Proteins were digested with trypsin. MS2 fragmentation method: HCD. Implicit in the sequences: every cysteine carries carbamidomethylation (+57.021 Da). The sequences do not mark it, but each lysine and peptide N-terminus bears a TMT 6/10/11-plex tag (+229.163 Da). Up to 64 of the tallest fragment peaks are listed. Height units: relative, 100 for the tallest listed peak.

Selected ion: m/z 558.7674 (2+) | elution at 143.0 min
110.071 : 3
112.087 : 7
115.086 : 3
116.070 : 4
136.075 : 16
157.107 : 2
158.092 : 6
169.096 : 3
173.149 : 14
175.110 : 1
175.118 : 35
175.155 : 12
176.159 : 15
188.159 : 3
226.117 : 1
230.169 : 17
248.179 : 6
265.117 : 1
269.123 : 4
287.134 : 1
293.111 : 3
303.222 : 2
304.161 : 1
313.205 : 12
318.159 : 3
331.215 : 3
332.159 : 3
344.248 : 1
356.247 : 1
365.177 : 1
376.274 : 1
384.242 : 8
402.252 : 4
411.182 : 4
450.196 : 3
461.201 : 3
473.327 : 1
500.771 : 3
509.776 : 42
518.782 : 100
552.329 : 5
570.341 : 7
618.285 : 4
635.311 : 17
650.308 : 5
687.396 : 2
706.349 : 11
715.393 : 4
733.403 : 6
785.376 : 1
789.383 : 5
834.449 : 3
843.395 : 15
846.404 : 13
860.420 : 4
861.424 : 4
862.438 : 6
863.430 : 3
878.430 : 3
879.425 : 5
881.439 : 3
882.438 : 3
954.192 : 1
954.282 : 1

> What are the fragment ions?
112.087 immonium R-NH3; 136.075 immonium Y; 157.107 y1-H2O; 158.092 y1-NH3; 175.118 y1; 230.169 cleaved tag; 287.134 y2-NH3; 304.161 y2; 318.159 y5^2; 332.159 internal-PAY; 384.242 b2-H3PO4; 411.182 b1; 450.196 y3-NH3; 461.201 internal-PAYE; 509.776 p-H3PO4^2; 552.329 b4-H3PO4; 618.285 y5-NH3; 635.311 y5; 650.308 b4; 706.349 y6; 715.393 b5-H3PO4

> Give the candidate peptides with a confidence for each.
T(ph)APAYER (almost certain, 99%)

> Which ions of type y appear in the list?
y1, y2, y5 and y6.

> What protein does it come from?
Uncharacterized protein (CHLRE_06g278194v5, A8J907), residues 293 to 299.

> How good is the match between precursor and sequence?
m/z calculated: 558.7680. Resulting error: -1.1 ppm.

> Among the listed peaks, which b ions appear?
b1 and b4.